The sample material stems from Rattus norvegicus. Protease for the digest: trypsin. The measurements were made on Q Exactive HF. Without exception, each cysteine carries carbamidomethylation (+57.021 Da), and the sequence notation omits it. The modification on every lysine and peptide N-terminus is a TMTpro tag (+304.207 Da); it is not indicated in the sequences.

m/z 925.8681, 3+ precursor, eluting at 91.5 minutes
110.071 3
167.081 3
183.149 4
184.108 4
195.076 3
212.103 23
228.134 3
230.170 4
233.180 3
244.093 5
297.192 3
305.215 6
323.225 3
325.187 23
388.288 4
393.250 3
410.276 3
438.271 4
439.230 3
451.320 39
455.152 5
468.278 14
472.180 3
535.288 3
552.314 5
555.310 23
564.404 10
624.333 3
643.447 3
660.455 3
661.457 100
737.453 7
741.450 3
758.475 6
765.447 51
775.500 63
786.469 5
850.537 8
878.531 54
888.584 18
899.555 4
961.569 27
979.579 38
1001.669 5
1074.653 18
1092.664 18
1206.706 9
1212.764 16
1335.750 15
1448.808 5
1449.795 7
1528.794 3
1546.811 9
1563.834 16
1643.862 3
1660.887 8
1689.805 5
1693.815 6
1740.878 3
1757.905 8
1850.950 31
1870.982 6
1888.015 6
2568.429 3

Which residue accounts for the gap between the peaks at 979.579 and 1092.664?
Between the peaks lies a gap of 113.085, matching leucine or isoleucine (L/I), for which the residue mass is 113.084.

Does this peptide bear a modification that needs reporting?
No.

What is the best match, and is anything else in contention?
YSPLITINENNPNLINPIK (0.99)

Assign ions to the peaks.
int NP-CO	184.108
int NP	212.103
int IN	228.134
int NE	244.093
cleaved tag	305.215
int PNL	325.187
int PNLI	438.271
int NPNL	439.230
y(1)	451.320
b(1)	468.278
int NENN	472.180
int PNLIN	552.314
b(2)	555.310
y(2)	564.404
y(3)-H2O	643.447
y(3)	661.457
a(4)	737.453
y(4)-NH3	758.475
b(4)	765.447
y(4)	775.500
a(5)	850.537
b(5)	878.531
y(5)	888.584
b(6)-H2O	961.569
b(6)	979.579
y(6)	1001.669
b(7)-H2O	1074.653
b(7)	1092.664
b(8)	1206.706
y(8)	1212.764
b(9)	1335.750
b(10)	1449.795
b(11)-NH3	1546.811
b(11)	1563.834
b(12)-NH3	1643.862
b(12)	1660.887
b(13)-NH3	1757.905
b(14)-NH3	1870.982
b(14)	1888.015

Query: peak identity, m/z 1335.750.
The ion b(9) gives the peak at m/z 1335.750; it corresponds to the first 9 residues (YSPLITINE), charge 1+.

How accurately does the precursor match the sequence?
Calculated m/z: 925.8682; error: -0.1 ppm.

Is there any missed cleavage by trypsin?
Zero.

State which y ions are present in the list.
y1, y2, y3, y4, y5, y6 and y8.